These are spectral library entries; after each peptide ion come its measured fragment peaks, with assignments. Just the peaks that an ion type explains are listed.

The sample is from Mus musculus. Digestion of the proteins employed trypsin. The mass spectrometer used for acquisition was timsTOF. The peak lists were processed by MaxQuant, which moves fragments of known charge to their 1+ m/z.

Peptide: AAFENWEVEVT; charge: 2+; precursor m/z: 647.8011
102.06 762 y_1-H2O
115.09 151 a_2
120.07 999 y_1
120.08 749 imm F
143.08 105 b_2
159.09 135 imm W
201.12 397 y_2-H2O
211.11 86 internal EV-H2O
219.13 384 y_2
229.12 337 internal EV
244.09 143 internal EN
277.12 140 internal FE
290.15 75 b_3
301.13 103 internal NW
316.13 80 internal WE
391.16 81 internal FEN
430.17 139 internal ENW
516.20 72 b_5-NH3
533.23 70 b_5
702.29 153 b_6-NH3
719.31 160 b_6
831.33 199 b_7-NH3
848.36 180 b_7
930.40 161 b_8-NH3
947.43 96 b_8
1059.44 108 b_9-NH3
Certainty: very high, 99%